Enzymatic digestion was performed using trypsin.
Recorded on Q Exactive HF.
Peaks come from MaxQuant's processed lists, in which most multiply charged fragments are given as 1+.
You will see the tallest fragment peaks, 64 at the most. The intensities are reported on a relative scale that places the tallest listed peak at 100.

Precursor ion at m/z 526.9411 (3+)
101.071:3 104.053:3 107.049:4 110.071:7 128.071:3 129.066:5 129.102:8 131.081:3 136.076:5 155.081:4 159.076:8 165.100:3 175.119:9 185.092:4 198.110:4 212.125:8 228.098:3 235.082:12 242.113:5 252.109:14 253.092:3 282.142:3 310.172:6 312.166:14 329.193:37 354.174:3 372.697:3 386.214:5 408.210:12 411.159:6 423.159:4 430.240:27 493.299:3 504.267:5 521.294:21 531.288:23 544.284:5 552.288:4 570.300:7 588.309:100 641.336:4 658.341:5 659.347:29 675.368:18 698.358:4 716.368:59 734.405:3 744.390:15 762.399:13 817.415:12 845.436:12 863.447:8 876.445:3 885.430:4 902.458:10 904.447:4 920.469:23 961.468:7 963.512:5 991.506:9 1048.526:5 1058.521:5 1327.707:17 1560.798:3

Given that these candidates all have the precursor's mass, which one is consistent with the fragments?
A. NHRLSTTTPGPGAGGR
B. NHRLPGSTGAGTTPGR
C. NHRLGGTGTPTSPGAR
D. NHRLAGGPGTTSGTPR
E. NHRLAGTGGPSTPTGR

Which one? B, NHRLPGSTGAGTTPGR. Matches among the b and y ions: 6 for A, 22 for B, 8 for C, 7 for D and 9 for E.

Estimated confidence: confident
Labelled peaks:
101.071: int GA-CO
110.071: imm. H
129.066: int GA
131.081: int TG-CO
155.081: int PG
159.076: int TG
165.100: y3^2
175.119: y1
235.082: b2-NH3
242.113: int PGS
252.109: b2
312.166: y3-NH3
329.193: y3
372.697: b7-H2O^2
408.210: b3
430.240: y4
493.299: a4
504.267: b4-NH3
521.294: b4
531.288: y5
570.300: y6-H2O
588.309: y6
641.336: y7-H2O
658.341: b6-NH3
659.347: y7
675.368: b6
698.358: y8-H2O
716.368: y8
734.405: a7
744.390: b7-H2O
762.399: b7
817.415: y9
845.436: b8-H2O
863.447: b8
902.458: b9-H2O
904.447: y10
920.469: b9
961.468: y11
963.512: a10
991.506: b10
1048.526: b11
1058.521: y12
1327.707: y14